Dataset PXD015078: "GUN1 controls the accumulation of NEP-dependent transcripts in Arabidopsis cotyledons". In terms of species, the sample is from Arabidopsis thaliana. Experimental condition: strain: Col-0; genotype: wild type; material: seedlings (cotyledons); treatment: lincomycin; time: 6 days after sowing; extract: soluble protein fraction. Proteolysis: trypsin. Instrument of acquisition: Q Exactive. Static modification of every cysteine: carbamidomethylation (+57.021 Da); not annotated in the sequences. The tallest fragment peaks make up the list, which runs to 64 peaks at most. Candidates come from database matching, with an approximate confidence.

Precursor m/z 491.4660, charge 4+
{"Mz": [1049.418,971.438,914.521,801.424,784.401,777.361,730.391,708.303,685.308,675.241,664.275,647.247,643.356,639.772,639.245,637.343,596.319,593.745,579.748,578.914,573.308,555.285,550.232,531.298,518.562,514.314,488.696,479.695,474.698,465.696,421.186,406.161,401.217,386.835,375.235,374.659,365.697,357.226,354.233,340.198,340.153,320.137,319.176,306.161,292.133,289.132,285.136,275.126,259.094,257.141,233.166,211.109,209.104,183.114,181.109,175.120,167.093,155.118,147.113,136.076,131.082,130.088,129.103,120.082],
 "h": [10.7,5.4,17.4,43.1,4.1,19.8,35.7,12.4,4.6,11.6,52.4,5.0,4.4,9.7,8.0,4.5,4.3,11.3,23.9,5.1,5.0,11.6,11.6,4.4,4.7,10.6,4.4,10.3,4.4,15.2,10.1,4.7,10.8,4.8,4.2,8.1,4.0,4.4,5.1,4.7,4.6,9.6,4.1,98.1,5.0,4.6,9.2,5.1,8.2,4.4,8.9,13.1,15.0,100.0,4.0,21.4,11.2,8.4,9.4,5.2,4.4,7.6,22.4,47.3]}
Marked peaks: 120.082 F immonium, 175.120 y1, 181.109 int(AH-28), 183.114 a2, 209.104 int(AH), 211.109 b2, 257.141 int(HF-28), 275.126 int(HH), 285.136 int(HF), 289.132 y2-17, 306.161 y2, 340.153 b3, 421.186 y3, 550.232 y4, 593.745 b10^2+, 639.772 y10^2+, 647.247 y5-17, 664.275 y5, 685.308 b6, 708.303 y11^2+, 777.361 y6, 971.438 y8, 1049.418 b9
Top hit: [Gln->pyro-Glu]-QVEAHHFCGHINEDMR (near certain, 99%)
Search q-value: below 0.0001; From protein: Oil body-associated protein 1A (OBAP1A, Q9ZVY7); Residues: 60-75; Protein's organism: Arabidopsis thaliana; Residues whose order the peaks leave open: Q1-V2, A4-H5, F7-C8